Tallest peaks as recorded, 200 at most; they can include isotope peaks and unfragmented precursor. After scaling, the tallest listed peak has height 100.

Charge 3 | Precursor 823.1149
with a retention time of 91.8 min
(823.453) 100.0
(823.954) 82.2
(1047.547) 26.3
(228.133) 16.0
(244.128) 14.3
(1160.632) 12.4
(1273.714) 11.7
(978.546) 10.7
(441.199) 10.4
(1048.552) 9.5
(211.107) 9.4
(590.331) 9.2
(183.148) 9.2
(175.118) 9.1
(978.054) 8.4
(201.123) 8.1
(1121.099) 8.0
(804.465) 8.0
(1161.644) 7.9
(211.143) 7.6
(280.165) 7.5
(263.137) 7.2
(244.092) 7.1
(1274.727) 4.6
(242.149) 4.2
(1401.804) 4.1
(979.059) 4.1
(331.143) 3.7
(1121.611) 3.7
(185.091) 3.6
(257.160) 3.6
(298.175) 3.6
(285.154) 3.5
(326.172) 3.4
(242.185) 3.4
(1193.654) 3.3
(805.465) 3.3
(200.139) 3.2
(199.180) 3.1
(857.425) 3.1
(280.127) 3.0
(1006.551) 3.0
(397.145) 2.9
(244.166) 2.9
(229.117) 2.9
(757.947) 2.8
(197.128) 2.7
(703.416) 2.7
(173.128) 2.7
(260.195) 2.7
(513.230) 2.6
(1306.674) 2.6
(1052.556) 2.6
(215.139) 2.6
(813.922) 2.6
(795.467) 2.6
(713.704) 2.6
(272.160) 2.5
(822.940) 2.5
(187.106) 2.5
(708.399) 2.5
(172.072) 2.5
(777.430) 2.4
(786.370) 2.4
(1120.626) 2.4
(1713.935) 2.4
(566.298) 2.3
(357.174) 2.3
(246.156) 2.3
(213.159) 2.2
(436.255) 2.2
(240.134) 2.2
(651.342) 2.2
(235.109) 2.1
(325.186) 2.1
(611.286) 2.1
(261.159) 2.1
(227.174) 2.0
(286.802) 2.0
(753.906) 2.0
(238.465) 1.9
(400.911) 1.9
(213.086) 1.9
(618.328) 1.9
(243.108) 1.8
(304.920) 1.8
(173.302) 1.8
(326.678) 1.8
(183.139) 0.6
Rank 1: VQGNNPLDDLKLLGE(cam)TIGC(cam)LIK
ID confidence: likely
Measured neutral mass: 2466.323 Da
Peak annotations:
ion	m/z
a2	200.139
b2-NH3	211.107
b2	228.133
y2-H2O	242.185
a3	257.160
y2	260.195
internal-TIG	272.160
b3	285.154
internal-NPL	325.186
internal-PLD	326.172
internal-IGC(cam)	331.143
internal-LGE(cam)	357.174
internal-PLDD	441.199
y5	590.331
y6	703.416
y13^2+	757.947
y7	804.465
y7 isotope	805.465
y17^2+	978.054
y9	1047.547
y9 isotope	1048.552
y10	1160.632
y10 isotope	1161.644
y11	1273.714
y11 isotope	1274.727
y12	1401.804

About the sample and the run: Material from Phaeodactylum tricornutum was analysed. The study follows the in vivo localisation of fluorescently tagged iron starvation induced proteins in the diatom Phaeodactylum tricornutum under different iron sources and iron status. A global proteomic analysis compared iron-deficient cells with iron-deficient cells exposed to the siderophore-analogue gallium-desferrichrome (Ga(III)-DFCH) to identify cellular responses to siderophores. Conditions of this sample: material: cells. Proteins were digested with trypsin. Acquired on Q Exactive Plus.